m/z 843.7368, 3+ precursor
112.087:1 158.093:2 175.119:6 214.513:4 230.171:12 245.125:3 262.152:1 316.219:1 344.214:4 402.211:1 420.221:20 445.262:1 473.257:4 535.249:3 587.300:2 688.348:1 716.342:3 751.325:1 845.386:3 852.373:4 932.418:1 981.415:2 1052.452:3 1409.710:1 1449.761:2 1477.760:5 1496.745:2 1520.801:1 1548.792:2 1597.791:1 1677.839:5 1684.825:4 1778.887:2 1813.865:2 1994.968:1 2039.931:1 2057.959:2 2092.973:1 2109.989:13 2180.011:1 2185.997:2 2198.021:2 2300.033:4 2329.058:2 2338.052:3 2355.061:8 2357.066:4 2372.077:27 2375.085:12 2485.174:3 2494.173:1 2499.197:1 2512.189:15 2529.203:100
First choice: [TMT6plex]-NENEESTSK[TMT6plex]AETSEDSASR (99%)
Calculated mass: 2528.1880 Da | Mass error: +0.2 ppm | Bonds covered: 16 of 18 | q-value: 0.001 | Protein: Zinc finger protein with KRAB and SCAN domains 1 (ZKSCAN1, P17029) | Protein positions: 272-290 | Organism: Homo sapiens
Peak identities: {"112.087": "imm(R-NH3)", "158.093": "y1-NH3", "175.119": "y1", "230.171": "intact tag", "245.125": "y2-NH3", "262.152": "y2", "316.219": "a1", "344.214": "b1", "402.211": "y4-H2O", "420.221": "y4", "445.262": "a2", "473.257": "b2", "535.249": "y5", "587.300": "b3", "688.348": "a4", "716.342": "b4", "751.325": "y7", "845.386": "b5", "852.373": "y8", "932.418": "b6", "981.415": "y9", "1052.452": "y10", "1409.710": "y11", "1449.761": "a9", "1477.760": "b9", "1496.745": "y12", "1520.801": "a10", "1548.792": "b10", "1597.791": "y13", "1677.839": "b11", "1684.825": "y14", "1778.887": "b12", "1813.865": "y15", "1994.968": "b14", "2039.931": "y17-NH3", "2092.973": "b15-NH3", "2109.989": "b15", "2180.011": "b16-NH3", "2185.997": "y18", "2338.052": "b18-NH3", "2529.203": "prec"}

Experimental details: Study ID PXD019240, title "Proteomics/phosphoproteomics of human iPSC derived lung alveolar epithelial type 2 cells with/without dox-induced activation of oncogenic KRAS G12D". Source species: Homo sapiens. Conditions of this sample: strain: iPSC line with NKX2-1 GFP and SFTPC tdTomato reporters; material: iPSC-derived alveolar epithelial type 2 cells; genotype: doxycycline-inducible KRAS G12D in AAVS1; extract: whole proteome; tmt mix: doxycycline vs vehicle. The digestion used trypsin. MS used: Q Exactive HF-X. Fragment peaks have been charge-reduced to 1+ wherever their charge could be determined.